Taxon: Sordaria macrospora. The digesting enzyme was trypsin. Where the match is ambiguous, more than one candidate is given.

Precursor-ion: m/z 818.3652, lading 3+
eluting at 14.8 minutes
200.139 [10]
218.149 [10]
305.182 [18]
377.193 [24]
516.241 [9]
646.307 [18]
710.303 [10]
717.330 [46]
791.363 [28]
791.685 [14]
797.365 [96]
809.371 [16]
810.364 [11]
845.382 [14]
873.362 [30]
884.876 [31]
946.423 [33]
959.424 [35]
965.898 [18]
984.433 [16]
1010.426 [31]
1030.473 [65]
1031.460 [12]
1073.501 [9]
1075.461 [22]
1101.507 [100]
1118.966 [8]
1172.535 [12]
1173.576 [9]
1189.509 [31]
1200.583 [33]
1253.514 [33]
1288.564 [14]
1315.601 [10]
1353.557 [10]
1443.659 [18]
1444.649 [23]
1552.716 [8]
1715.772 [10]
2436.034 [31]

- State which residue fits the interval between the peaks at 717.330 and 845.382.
  The residue matching the gap of 128.052 is glutamine (Q), residue mass 128.059.

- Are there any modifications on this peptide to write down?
  Yes, the peptide has oxidation on M16.

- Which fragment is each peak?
  y2 (218.149) | y3 (305.182) | y6 (710.303) | y7 (873.362) | y8 (1010.426) | y10 (1253.514) | b3 (377.193) | b6 (717.330) | b7 (845.382) | b8 (959.424) | b9 (1030.473) | b10 (1101.507) | b11 (1200.583) | b13 (1443.659) | y2-H2O (200.139) | y6-CH4SO (646.307) | y7-CH4SO (809.371) | y8-CH4SO (946.423) | y20-H2O²⁺ (1189.509)

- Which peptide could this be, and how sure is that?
  GYRPQDQNAAVNEHYM(ox)EESAK - 0.99

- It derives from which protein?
  Uncharacterized protein (SMACR_07131, A0A8S8ZZ52), residues 41 to 61.